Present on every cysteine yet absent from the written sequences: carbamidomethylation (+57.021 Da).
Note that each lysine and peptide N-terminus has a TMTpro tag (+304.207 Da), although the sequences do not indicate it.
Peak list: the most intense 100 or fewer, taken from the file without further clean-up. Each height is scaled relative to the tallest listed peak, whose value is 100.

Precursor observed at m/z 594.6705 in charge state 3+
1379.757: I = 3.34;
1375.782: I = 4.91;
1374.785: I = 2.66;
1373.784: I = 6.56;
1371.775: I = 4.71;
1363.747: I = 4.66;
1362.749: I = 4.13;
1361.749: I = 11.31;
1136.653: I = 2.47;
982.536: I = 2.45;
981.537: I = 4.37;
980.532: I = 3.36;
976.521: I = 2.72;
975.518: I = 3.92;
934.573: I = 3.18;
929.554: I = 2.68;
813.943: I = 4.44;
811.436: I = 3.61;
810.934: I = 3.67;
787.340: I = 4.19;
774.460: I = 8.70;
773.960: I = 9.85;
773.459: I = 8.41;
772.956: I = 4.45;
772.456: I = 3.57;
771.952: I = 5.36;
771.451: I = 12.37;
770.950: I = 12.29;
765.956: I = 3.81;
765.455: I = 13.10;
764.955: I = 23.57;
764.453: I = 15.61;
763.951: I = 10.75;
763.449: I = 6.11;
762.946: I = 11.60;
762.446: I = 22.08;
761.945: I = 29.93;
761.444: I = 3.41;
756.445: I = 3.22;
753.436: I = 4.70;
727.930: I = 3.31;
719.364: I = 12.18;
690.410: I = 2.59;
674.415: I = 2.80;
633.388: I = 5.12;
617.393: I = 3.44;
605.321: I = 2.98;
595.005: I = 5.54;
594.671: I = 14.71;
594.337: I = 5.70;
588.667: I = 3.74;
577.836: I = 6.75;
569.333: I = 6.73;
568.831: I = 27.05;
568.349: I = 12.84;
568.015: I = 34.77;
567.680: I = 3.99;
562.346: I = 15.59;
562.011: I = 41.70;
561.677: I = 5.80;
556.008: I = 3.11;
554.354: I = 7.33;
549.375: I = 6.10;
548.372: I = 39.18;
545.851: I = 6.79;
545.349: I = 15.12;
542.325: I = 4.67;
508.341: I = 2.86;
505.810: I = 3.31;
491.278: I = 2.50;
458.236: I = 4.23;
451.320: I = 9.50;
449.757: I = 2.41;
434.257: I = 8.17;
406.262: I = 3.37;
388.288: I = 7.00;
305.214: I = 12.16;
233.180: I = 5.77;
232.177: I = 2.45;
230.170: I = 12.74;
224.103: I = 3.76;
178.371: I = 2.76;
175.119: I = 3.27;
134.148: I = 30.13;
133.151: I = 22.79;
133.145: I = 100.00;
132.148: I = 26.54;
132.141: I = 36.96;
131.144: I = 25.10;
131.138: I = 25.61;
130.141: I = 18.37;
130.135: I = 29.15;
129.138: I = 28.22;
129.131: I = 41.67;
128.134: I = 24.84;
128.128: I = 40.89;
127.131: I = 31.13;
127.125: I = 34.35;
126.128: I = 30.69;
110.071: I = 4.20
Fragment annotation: 126.128 [reporter], 127.125 [reporter], 127.131 [reporter], 128.128 [reporter], 128.134 [reporter], 129.131 [reporter], 129.138 [reporter], 130.135 [reporter], 130.141 [reporter], 131.138 [reporter], 131.144 [reporter], 132.141 [reporter], 132.148 [reporter], 133.145 [reporter], 133.151 [reporter], 134.148 [reporter], 305.214 [intact tag], 406.262 [a(1)], 434.257 [b(1)], 451.320 [y(1)], 491.278 [b(2)], 505.810 [b(4)^2], 548.372 [y(2)], 549.375 [y(2) isotope], 562.011 [parent-H3PO4^3], 562.346 [parent-H3PO4^3 isotope], 568.831 [b(6)-H3PO4^2], 569.333 [b(6)-H3PO4^2 isotope], 588.667 [parent-H2O^3], 594.671 [parent^3], 595.005 [parent^3 isotope], 617.393 [y(3)-H3PO4], 674.415 [y(4)-H3PO4], 1136.653 [b(6)-H3PO4]
Best match: EGSKGS[+79.9663]PK
Probability: 0.98
PTMs: phosphorylation on S6
Formula: C56[13C]21H132N13[15N]6O25P
Calculated mass: 1780.9906 Da
Explained intensity: 61%
Cleavages seen: 5 of 7
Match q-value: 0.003
Precursor neutral mass: 1780.990 Da
Order not shown by the fragments: S3-K4, G5-S6

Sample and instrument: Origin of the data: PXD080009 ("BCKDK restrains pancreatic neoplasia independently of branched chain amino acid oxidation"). Species of origin: Mus musculus. Cleaved with trypsin. Precursors were fragmented using HCD; instrument: Orbitrap Fusion Lumos.